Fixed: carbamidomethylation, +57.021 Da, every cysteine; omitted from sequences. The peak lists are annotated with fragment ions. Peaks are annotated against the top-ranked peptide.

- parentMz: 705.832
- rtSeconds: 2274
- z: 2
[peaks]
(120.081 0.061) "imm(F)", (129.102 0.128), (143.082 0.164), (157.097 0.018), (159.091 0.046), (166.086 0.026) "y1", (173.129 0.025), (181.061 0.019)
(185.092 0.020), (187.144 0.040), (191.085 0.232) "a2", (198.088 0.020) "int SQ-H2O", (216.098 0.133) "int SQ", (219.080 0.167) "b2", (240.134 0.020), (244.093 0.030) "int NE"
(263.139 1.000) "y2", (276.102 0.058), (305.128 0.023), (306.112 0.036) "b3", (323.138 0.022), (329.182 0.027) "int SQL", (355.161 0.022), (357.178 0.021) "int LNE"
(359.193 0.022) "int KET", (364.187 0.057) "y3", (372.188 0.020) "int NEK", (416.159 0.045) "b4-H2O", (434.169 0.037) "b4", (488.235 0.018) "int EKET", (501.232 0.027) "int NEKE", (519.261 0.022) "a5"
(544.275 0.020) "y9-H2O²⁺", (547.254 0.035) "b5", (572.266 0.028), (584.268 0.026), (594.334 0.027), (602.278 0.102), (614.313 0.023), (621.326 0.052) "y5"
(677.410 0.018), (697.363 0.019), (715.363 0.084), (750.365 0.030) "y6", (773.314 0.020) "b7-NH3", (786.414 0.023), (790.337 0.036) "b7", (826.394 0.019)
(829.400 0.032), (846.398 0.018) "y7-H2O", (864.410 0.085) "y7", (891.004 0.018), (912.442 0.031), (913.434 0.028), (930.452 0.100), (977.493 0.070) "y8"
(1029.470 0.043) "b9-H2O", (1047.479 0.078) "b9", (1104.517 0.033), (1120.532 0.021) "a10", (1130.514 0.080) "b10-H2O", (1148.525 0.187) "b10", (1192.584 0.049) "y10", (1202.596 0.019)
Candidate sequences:
1. SMSQLNEKETPF - secure
Calculated monoisotopic mass: 1409.6497 Da
Intensity explained: 70%
Backbone bonds with an ion: 9 of 11
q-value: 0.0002
From protein: ATP-dependent RNA helicase A (DHX9, Q08211)
Protein positions: 623-634

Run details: The origin of the sample is Homo sapiens. Digestion protease: chymotrypsin. MS/MS on Q Exactive, fragmentation by HCD.